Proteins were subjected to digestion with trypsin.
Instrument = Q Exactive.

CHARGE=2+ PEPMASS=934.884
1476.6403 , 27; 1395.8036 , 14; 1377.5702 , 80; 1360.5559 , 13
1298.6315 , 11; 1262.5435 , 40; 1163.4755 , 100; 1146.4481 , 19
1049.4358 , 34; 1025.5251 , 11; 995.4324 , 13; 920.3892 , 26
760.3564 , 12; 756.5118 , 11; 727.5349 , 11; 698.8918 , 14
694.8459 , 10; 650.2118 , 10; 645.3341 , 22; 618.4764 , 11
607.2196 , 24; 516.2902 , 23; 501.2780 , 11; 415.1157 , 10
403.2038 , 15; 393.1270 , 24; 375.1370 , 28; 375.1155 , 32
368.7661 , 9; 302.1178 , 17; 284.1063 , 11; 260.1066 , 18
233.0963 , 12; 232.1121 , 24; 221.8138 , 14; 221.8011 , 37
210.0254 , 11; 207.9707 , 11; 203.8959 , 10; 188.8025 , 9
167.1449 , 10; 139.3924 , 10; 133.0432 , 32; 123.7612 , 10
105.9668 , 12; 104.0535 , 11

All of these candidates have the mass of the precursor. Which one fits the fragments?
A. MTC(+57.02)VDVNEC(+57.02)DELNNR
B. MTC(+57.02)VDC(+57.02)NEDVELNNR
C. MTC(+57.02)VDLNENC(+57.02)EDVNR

Pick A, MTC(+57.02)VDVNEC(+57.02)DELNNR.

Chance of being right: 99%
Marked peaks: 104.0535 -> Imm-M | 133.0432 -> Imm-C(cam) | 232.1121 -> internal C(+57.02)V-CO | 233.0963 -> b2 | 260.1066 -> internal C(+57.02)V | 375.1155 -> b3-H2O | 393.1270 -> b3 | 403.2038 -> y3 | 516.2902 -> y4 | 607.2196 -> b5 | 645.3341 -> y5 | 760.3564 -> y6 | 920.3892 -> y7 | 1049.4358 -> y8 | 1146.4481 -> y9-NH3 | 1163.4755 -> y9 | 1262.5435 -> y10 | 1360.5559 -> y11-NH3 | 1377.5702 -> y11 | 1476.6403 -> y12